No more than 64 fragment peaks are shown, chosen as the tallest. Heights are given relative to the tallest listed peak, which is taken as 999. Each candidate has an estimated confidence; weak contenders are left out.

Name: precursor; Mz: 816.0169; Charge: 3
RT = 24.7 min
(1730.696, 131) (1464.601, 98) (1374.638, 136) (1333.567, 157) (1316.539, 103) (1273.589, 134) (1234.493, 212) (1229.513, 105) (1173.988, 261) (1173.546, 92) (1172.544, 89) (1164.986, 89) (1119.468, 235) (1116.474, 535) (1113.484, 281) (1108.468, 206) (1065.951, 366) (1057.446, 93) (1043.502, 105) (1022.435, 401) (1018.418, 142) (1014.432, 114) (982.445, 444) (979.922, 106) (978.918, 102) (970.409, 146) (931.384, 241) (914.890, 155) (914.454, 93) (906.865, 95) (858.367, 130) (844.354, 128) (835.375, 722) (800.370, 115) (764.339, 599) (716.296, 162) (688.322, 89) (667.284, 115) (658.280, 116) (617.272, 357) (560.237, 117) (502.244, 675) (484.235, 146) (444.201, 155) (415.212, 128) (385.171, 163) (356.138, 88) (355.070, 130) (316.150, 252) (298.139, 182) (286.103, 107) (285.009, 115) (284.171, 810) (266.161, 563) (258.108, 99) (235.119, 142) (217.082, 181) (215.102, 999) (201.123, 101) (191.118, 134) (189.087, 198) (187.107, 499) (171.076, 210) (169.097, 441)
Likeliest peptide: VDTSSQNSRNEDMFAFDSMHK
Reliability: 99%
Not ruled out: nothing close
Mods: none
Calculated monoisotopic mass: 2445.0325 Da
Matched intensity: 70%
Source protein: Outer membrane protein (VSAL_I1132, B6EJ86)
Position in protein: 20-40
Peptide ends: one end was not made by the enzyme
Order taken from the database: N7-D12, H20-K21
Peak annotations: 171.076 internal TS-H2O, 187.107 a_2+, 189.087 internal TS, 215.102 b_2+, 217.082 internal DT, 266.161 y_2-H2O+, 284.171 y_2+, 298.139 b_3-H2O+, 316.150 b_3+, 356.138 internal SMH, 385.171 b_4-H2O+, 415.212 y_3+, 484.235 y_4-H2O+, 502.244 y_4+, 617.272 y_5+, 658.280 b_12-H2O++, 667.284 b_12++, 764.339 y_6+, 835.375 y_7+, 914.890 y_15++, 970.409 y_16-NH3++, 978.918 y_16++, 982.445 y_8+, 1022.435 y_17++, 1057.446 y_18-NH3++, 1065.951 y_18++, 1113.484 y_9+, 1116.474 y_19++, 1164.986 y_20-H2O++, 1173.988 y_20++, 1316.539 b_12-NH3+, 1333.567 b_12+, 1464.601 b_13+

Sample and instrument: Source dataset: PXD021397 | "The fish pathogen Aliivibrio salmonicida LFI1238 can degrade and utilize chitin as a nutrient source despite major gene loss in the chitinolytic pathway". Biological source: Aliivibrio salmonicida LFI1238. Sample details: strain: LFI1238; medium: minimal medium with 1% beta-chitin as sole carbon source; time: mid-exponential phase. Proteolytic enzyme: trypsin. For these measurements the instrument was Q Exactive and fragmentation was done by HCD.